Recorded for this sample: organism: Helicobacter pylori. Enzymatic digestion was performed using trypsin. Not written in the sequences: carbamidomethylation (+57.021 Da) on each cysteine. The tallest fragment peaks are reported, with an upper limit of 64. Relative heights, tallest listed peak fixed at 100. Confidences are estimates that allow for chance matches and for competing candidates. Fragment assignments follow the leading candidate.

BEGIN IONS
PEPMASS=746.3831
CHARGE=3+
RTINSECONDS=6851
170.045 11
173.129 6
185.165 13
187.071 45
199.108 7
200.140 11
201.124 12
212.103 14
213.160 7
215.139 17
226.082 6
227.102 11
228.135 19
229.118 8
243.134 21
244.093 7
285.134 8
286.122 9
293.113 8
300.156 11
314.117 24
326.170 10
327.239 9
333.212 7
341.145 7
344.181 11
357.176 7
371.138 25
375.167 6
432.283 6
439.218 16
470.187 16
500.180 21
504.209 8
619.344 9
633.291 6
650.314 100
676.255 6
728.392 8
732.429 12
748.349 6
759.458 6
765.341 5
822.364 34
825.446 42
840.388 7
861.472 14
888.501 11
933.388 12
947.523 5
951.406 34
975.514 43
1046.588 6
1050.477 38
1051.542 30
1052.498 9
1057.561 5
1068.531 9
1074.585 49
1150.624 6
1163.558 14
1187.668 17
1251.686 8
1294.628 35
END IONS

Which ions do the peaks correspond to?
internal VL-CO: 185.165
internal EG: 187.071
internal VE-CO: 201.124
internal PN: 212.103
internal VL: 213.160
internal EI-CO: 215.139
internal EN-H2O: 226.082
internal VE: 229.118
internal EI: 243.134
internal EN: 244.093
internal YE: 293.113
b3: 327.239
internal IEN: 357.176
internal PNY: 375.167
y3: 439.218
internal PNYE: 504.209
b5: 619.344
y5-NH3: 633.291
y5: 650.314
b13-NH3^2: 728.392
b6: 732.429
y6: 765.341
y7: 822.364
b7: 861.472
y8-H2O: 933.388
a8: 947.523
y8: 951.406
b8: 975.514
a9: 1046.588
y9: 1050.477
b9-NH3: 1057.561
b9: 1074.585
y10: 1163.558
b10: 1187.668

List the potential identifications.
KVVYEIENVLVEGDPNYEK (prob. 99%)

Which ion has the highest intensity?
It is y5 at m/z 650.314: the last 5 residues (PNYEK), charge 1+.

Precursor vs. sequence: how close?
With a calculated m/z of 746.3827, the error comes to +0.5 ppm.

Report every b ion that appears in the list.
b3, b5, b6, b7, b8, b9 and b10.

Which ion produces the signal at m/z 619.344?
m/z 619.344 = b5; the first 5 residues (KVVYE), charge 1+.